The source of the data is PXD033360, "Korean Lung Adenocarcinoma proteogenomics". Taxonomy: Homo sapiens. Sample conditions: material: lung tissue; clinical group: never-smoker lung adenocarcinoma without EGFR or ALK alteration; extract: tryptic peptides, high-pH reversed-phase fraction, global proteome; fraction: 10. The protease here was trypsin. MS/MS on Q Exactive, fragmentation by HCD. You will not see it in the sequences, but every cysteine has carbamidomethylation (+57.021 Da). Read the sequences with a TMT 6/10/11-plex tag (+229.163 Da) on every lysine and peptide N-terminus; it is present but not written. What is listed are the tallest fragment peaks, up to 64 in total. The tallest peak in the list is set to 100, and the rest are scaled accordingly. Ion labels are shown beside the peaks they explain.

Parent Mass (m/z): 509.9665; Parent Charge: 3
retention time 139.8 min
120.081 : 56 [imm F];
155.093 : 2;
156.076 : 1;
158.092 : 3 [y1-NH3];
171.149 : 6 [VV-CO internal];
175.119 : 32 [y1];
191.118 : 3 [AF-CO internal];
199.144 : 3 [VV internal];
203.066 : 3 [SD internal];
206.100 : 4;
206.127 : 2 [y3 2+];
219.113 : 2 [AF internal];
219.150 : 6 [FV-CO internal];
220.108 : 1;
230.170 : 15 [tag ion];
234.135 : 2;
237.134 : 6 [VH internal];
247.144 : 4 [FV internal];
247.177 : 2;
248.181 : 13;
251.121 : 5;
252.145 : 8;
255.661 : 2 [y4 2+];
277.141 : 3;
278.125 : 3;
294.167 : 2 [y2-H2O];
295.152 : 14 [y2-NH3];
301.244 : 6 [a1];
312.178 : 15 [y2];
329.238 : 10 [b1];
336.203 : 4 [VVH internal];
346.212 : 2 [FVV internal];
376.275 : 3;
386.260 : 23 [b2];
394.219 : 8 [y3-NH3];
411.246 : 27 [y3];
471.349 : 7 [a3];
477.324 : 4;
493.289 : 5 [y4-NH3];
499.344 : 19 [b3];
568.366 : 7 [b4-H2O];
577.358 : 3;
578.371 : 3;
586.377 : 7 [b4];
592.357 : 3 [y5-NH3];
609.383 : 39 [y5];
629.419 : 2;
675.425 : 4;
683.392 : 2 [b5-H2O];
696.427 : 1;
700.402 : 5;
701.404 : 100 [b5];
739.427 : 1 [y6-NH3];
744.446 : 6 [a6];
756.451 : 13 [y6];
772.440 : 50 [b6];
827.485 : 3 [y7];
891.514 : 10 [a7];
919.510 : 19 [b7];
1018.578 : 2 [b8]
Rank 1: VGLSDAFVVVHR
Confidence: 99%
Modified residues: only the fixed ones | Theoretical neutral mass: 1526.8772 Da | Precursor error: +0.3 ppm | Share of listed intensity explained: 89% | Residues whose order the peaks leave open: none